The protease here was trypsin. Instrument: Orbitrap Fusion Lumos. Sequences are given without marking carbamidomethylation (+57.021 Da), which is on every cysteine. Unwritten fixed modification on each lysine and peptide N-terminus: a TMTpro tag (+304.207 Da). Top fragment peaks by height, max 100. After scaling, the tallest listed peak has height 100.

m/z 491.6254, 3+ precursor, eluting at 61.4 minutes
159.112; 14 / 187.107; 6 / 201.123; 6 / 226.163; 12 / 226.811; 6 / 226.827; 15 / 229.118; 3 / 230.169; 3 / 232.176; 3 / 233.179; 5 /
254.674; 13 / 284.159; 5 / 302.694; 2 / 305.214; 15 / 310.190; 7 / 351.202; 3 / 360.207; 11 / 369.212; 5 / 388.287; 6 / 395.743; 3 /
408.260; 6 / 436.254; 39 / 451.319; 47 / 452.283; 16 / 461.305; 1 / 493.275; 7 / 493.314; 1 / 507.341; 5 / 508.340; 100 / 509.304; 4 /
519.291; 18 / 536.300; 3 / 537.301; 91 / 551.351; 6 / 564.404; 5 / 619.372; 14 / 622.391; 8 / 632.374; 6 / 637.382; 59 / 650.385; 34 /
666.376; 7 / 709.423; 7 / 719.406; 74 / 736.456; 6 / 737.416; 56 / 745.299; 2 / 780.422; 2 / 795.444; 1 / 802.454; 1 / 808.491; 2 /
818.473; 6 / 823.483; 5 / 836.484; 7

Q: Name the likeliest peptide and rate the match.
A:
1. MTISVEGK, probability 99%

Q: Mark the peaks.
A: 159.112 int(SV-CO); 187.107 int(SV); 201.123 int(IS); 226.163 y1²⁺; 229.118 int(VE); 254.674 y2²⁺; 305.214 tag ion; 310.190 y3-H2O²⁺; 408.260 a1; 436.254 b1; 451.319 y1; 508.340 y2; 509.304 a2; 519.291 b2-H2O; 537.301 b2; 619.372 y3-H2O; 622.391 a3; 632.374 b3-H2O; 637.382 y3; 650.385 b3; 709.423 a4; 719.406 b4-H2O; 736.456 y4; 737.416 b4; 808.491 a5; 818.473 b5-H2O; 823.483 y5; 836.484 b5

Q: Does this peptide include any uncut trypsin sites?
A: None present.